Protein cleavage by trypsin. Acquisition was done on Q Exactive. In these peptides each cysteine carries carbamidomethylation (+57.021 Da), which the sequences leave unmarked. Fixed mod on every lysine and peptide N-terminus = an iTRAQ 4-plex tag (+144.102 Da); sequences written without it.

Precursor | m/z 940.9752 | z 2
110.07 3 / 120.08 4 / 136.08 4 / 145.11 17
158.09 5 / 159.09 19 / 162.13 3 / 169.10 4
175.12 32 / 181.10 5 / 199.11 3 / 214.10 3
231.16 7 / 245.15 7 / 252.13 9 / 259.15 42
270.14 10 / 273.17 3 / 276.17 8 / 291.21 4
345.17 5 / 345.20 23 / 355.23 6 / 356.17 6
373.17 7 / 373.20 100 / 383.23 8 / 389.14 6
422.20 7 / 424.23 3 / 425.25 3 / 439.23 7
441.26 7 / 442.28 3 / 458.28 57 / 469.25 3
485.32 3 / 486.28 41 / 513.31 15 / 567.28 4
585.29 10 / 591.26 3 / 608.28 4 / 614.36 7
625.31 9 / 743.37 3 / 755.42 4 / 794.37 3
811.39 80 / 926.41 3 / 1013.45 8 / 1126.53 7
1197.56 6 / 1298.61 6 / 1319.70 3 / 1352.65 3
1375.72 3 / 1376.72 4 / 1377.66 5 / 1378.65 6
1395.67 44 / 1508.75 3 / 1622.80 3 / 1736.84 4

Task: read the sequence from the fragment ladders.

The precursor, m/z 940.9752 with charge state 2+, has neutral mass 1879.936 Da.

Reading the y ions from the C-terminus, with water plus a proton (19.018) as the start:
y1 175.12: +156.10 = R
y2 276.17: +101.05 = T
y3 439.23: +163.06 = Y
y4 625.31: +186.08 = W
y5 811.39: +186.08 = W
y6 926.41: +115.02 = D
y7 1013.45: +87.04 = S
y8 1126.53: +113.08 = L/I
y9 1197.56: +71.03 = A
y10 1298.61: +101.05 = T
y11 1395.67: +97.06 = P
y12 1508.75: +113.08 = L/I
y13 1622.80: +114.05 = N
From the last y ion to the intact peptide (MH+): 258.14 = N with the terminal +144.10

We read the b series from the N-terminus, starting from a proton (1.007):
b1 259.15: +258.14 = N with the terminal +144.10
b2 373.20: +114.05 = N
b3 486.28: +113.08 = L/I
b? 755.42: +269.14 = a gap that this step does not resolve

The matched peptide is NNLPTAISDWWYTR, calculated mass 1879.934 Da. These steps cannot tell L from I.

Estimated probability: 99%
Labelled peaks:
imm. Y: 136.08
tag ion: 145.11
y1-NH3: 158.09
imm. W: 159.09
y1: 175.12
internal-PT-H2O: 181.10
internal-PT: 199.11
a1: 231.16
internal-PTA-H2O: 252.13
b1: 259.15
internal-PTA: 270.14
y2: 276.17
internal-WW-CO: 345.17
a2: 345.20
b2-NH3: 356.17
internal-WW: 373.17
b2: 373.20
internal-LPTA: 383.23
internal-SDW: 389.14
y3-NH3: 422.20
y3: 439.23
a3: 458.28
b3-NH3: 469.25
b3: 486.28
internal-PTAISD: 585.29
y4-NH3: 608.28
y4: 625.31
b6: 755.42
y5-NH3: 794.37
y5: 811.39
y6: 926.41
y7: 1013.45
y8: 1126.53
y9: 1197.56
y10: 1298.61
y11-H2O: 1377.66
y11-NH3: 1378.65
y11: 1395.67
y12: 1508.75
y13: 1622.80